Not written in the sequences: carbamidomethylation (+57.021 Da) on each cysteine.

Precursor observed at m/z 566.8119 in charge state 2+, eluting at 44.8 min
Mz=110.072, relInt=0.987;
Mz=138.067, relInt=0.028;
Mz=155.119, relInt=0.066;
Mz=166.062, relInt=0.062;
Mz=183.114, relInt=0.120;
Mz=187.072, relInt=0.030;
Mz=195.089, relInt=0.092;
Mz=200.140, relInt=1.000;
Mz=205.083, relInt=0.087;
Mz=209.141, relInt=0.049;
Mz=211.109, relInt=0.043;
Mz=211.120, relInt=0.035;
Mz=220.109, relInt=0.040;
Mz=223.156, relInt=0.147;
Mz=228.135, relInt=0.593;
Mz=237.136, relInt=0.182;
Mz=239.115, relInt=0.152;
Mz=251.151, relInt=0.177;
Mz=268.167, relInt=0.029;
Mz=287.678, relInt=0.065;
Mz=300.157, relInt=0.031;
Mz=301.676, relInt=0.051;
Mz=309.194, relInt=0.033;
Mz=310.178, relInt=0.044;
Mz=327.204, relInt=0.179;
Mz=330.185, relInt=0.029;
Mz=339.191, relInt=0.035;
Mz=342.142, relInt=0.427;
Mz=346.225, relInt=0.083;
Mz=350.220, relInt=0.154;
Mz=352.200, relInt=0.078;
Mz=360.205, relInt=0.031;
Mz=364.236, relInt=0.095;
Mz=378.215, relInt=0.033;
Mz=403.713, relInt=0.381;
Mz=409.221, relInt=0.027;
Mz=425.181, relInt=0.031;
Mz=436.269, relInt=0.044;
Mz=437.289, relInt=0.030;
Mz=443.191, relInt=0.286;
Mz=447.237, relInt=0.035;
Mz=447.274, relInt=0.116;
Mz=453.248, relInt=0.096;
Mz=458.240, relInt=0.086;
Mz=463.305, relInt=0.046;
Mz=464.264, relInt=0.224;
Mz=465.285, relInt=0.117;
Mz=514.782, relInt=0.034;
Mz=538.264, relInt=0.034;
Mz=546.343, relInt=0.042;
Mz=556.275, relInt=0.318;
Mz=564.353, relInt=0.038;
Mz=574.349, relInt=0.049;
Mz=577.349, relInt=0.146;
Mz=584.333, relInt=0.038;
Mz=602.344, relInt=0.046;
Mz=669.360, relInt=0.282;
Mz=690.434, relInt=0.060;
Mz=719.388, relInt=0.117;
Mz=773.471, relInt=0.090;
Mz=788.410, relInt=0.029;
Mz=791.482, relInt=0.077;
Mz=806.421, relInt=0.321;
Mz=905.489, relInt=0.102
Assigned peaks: y2+ (205.08), y3+ (342.14), y4+ (443.19), y5+ (556.28), y6+ (669.36), y7+ (806.42), y7++ (403.71), y8+ (905.49), y8++ (453.25), b2+ (228.14), b3+ (327.20), b4+ (464.26), b5+ (577.35), b6+ (690.43), b7+ (791.48), y2-H2O+ (187.07), y4-H2O+ (425.18), y5-H2O+ (538.26), y7-H2O+ (788.41), b2-NH3+ (211.11), b3-H2O+ (309.19), b3-NH3+ (310.18), b4-NH3+ (447.24), b7-H2O+ (773.47), a2+ (200.14), a4+ (436.27), int HG (195.09), int VH-CO (209.14), int TH-CO (211.12), int HI-CO (223.16), int VH (237.14), int TH (239.12), int HI (251.15), int LVH (350.22), int ITH (352.20), int HII (364.24), int ITHG (409.22), int LVHI (463.31), int HIIT (465.29), immonium H (110.07)
Candidate: NLVHIITHGE
Posterior probability: 0.99
Could also be: none
Modified residues: none
Chemical formula: C50H81N15O15
Matched intensity: 85%
Backbone bonds with an ion: 7 of 9
Species: Homo sapiens
Stretches of unproven order: N1-L2, G9-E10

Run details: The sample comes from Homo sapiens. Experimental condition: clinical group: histologically normal; time: adult; material: heart; extract: basic reversed-phase peptide fractionation; method: basic reversed-phase fractionation, LTQ Orbitrap Velos; fraction: 23. Method used for fragmentation: HCD.